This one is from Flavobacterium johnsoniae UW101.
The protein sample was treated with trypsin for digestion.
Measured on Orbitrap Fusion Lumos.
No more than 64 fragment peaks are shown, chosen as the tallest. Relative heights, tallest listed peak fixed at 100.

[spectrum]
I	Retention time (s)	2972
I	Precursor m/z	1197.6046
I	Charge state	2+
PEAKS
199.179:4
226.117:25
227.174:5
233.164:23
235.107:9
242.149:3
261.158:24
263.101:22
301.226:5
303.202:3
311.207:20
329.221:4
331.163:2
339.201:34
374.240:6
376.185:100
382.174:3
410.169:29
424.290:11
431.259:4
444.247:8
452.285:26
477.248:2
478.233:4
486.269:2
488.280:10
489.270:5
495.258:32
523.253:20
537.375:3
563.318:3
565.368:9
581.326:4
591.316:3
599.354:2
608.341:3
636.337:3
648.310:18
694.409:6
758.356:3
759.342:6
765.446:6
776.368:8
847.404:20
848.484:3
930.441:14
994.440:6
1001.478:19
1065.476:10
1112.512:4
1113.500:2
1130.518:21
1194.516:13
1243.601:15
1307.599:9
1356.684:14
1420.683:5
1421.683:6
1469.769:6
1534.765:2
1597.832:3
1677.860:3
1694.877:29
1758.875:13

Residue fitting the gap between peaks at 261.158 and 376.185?
The peaks are 115.027 apart, matching aspartate (D) with residue mass 115.027.

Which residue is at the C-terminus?
Residue: lysine (K).

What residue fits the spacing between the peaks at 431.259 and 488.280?
Observed difference: 57.021. Matching residue: glycine (G). Residue mass: 57.021.

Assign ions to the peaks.
303.202 (y(3)+); 374.240 (y(4)+); 431.259 (y(5)+); 488.280 (y(6)+); 648.310 (y(7)+); 776.368 (y(8)+); 847.404 (y(9)+); 994.440 (y(10)+); 1065.476 (y(11)+); 1194.516 (y(12)+); 1307.599 (y(13)+); 1420.683 (y(14)+); 1758.875 (y(18)+); 261.158 (b(2)+); 376.185 (b(3)+); 523.253 (b(4)+); 636.337 (b(5)+); 759.342 (y(8)-NH3+); 930.441 (y(10)-CH4SO+); 1001.478 (y(11)-CH4SO+); 1130.518 (y(12)-CH4SO+); 1243.601 (y(13)-CH4SO+); 1356.684 (y(14)-CH4SO+); 1469.769 (y(15)-CH4SO+); 1597.832 (y(17)-CH4SO+); 1694.877 (y(18)-CH4SO+); 233.164 (a(2)+); 495.258 (a(4)+); 608.341 (a(5)+); 199.179 (IL-CO internal); 226.117 (PGA internal); 227.174 (IL internal); 235.107 (FD-CO internal); 242.149 (GAI internal); 263.101 (FD internal); 339.201 (IPGA internal); 410.169 (FDF internal); 452.285 (PGAIL internal); 565.368 (PGAILI internal); 1421.683 (y(14)+ isotope)

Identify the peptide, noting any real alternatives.
IFDFIPGAILIEAM(ox)AQC(cam)GGAGVK - 0.99

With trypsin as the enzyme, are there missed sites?
Missed sites: 0.

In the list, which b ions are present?
b2, b3, b4 and b5.